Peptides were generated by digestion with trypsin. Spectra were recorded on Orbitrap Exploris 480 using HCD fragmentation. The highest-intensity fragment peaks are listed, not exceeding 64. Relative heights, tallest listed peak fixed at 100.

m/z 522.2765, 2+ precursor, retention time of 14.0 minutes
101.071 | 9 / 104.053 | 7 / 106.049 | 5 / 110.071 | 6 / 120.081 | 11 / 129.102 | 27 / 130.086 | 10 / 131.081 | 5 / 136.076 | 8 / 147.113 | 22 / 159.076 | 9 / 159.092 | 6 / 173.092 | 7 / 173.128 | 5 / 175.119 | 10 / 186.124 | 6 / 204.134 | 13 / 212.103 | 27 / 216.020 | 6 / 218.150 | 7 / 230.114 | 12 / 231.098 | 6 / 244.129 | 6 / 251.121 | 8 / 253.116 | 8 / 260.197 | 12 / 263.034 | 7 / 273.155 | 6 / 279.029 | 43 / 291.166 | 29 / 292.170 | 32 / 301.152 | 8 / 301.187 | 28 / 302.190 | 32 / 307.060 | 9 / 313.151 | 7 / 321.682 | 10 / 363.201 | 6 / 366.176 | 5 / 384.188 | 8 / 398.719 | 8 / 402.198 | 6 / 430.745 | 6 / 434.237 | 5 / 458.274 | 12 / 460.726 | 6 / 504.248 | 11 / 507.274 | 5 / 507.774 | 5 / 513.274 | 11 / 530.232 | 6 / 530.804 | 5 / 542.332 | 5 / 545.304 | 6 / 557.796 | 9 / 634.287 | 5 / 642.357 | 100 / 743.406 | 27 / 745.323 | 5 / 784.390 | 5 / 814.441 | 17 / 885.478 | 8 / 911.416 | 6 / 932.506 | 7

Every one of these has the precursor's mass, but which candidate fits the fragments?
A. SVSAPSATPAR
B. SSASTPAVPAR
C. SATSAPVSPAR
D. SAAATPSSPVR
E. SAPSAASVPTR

Option: D; peptide: SAAATPSSPVR. The number of matched b and y ions is 1 for A, 1 for B, 3 for C, 13 for D and 3 for E.

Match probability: 0.99
Assigned peaks: 642.357 (y6+), 743.406 (y7+), 212.103 (b3-H2O+), 814.441 (y8+), 458.274 (y4+), 230.114 (b3+), 513.274 (parent-H2O++), 175.119 (y1+), 321.682 (y6++), 159.076 (b2+), 384.188 (b5-H2O+), 301.152 (b4+), 885.478 (y9+), 398.719 (y8-H2O++), 363.201 (y7-H2O++), 402.198 (b5+), 273.155 (y5++), 545.304 (y5+), 244.129 (internal AAT), 131.081 (a2+), 434.237 (y9-H2O++)